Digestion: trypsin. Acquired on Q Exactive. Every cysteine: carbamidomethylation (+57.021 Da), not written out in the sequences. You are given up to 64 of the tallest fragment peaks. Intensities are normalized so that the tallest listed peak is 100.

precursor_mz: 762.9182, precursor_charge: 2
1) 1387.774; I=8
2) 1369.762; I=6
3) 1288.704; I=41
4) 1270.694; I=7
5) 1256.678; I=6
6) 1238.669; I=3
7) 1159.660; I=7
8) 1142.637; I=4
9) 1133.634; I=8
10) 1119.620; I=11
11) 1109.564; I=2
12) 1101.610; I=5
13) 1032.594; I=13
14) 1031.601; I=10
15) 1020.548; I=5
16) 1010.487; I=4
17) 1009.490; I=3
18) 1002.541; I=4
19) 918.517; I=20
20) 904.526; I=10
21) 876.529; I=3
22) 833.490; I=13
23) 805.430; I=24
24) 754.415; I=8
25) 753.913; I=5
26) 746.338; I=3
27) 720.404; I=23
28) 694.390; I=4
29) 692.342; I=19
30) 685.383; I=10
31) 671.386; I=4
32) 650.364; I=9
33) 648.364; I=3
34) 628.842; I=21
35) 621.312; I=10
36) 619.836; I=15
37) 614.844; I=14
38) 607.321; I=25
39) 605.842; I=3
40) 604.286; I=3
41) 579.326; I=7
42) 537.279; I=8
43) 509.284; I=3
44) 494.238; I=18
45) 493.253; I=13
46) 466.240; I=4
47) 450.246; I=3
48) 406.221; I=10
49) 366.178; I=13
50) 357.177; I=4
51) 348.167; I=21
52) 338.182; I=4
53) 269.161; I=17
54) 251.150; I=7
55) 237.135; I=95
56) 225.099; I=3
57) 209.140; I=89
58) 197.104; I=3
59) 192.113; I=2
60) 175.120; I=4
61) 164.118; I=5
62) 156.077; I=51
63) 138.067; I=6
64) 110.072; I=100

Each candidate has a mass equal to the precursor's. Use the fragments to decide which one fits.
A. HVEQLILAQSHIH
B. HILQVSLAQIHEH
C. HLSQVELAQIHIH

A, that is, HVEQLILAQSHIH.

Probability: 99%
Fragment annotation: 110.072 imm(H), 138.067 y1-H2O, 156.077 y1, 197.104 internal SH-CO, 209.140 a2, 225.099 internal SH, 237.135 b2, 251.150 y2-H2O, 269.161 y2, 338.182 a3, 348.167 b3-H2O, 357.177 internal VEQ, 366.178 b3, 406.221 y3, 466.240 a4, 493.253 y4, 494.238 b4, 579.326 a5, 604.286 y5-NH3, 607.321 b5, 619.836 b11-H2O++, 621.312 y5, 628.842 b11++, 685.383 b12++, 692.342 y6, 694.390 y12++, 720.404 b6, 753.913 parent-H2O++, 754.415 parent-H2O++ isotope, 805.430 y7, 833.490 b7, 876.529 a8, 904.526 b8, 918.517 y8, 1031.601 y9, 1032.594 b9, 1101.610 b10-H2O, 1119.620 b10, 1142.637 y10-NH3, 1159.660 y10, 1238.669 b11-H2O, 1256.678 b11, 1270.694 y11-H2O, 1288.704 y11, 1369.762 b12, 1387.774 y12